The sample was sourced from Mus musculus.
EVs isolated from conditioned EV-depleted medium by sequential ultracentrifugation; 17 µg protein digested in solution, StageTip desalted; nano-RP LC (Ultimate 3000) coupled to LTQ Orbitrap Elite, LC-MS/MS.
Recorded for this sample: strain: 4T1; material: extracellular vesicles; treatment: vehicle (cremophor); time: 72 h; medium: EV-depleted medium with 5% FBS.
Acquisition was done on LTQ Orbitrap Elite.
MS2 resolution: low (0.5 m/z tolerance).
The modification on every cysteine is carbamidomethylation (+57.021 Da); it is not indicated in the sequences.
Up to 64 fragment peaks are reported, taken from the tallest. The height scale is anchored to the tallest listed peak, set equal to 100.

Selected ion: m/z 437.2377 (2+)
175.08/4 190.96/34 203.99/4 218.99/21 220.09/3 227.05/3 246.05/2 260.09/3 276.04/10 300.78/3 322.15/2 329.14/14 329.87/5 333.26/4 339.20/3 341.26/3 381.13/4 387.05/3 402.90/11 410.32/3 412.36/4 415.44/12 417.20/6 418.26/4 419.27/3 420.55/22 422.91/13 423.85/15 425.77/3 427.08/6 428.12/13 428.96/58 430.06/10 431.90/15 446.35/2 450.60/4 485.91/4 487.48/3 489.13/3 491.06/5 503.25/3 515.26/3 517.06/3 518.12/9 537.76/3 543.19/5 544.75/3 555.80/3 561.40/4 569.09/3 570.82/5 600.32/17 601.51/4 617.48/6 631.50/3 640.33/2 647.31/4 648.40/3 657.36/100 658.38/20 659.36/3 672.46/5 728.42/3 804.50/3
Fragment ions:
- 428.96: prec-NH3++
- 600.32: y5-NH3
- 428.12: prec-H2O++
- 402.90: y3
- 518.12: y4
- 175.08: y1
- 601.51: y5-NH3 13C
Likeliest peptide: (+42.01)-LTVDDIR
Posterior probability: 95%
Modifications: acetylation on the N-terminus; Matched intensity: 21%; Backbone bonds with an ion: 3 of 6; Protein match: Glucose-6-phosphate 1-dehydrogenase X (G6pdx, Q00612); Residues: 75-81; Taxon: Mus musculus; Observed mass: 872.461 Da